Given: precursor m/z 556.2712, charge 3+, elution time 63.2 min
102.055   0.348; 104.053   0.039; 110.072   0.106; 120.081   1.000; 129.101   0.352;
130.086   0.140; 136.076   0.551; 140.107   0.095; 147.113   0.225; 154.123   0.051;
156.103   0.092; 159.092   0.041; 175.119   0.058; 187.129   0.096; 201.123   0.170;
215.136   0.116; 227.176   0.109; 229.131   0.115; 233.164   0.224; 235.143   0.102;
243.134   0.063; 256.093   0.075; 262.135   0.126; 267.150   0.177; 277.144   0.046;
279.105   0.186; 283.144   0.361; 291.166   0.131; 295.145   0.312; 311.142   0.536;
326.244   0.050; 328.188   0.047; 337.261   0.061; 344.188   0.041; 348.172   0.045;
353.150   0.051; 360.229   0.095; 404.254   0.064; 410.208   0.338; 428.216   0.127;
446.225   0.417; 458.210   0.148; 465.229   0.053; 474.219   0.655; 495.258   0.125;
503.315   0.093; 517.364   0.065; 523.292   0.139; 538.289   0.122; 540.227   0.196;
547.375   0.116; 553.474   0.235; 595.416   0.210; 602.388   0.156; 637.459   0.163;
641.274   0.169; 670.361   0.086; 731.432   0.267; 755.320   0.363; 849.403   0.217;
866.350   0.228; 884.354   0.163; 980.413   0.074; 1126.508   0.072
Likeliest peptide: FYVIFLENTDYDK (confident)
Calculated monoisotopic mass: 1665.7926 Da
Error: -0.5 ppm
Cleavages seen: 10 of 12
Observed mass: 1665.792 Da
Assigned peaks: 120.081 = Imm-F | 136.076 = Imm-Y | 311.142 = b2 | 755.320 = y6 | 283.144 = a2 | 129.101 = y1-H2O | 102.055 = Imm-E | 410.208 = b3 | 866.350 = y7-H2O | 147.113 = y1 | 540.227 = y4 | 641.274 = y5 | 884.354 = y7 | 130.086 = y1-NH3 | 523.292 = b4 | 262.135 = y2 | 360.229 = internal VIF | 670.361 = b5 | 980.413 = y8-NH3 | 1126.508 = y9-H2O | 243.134 = internal LE

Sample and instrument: Peptides were generated by digestion with trypsin.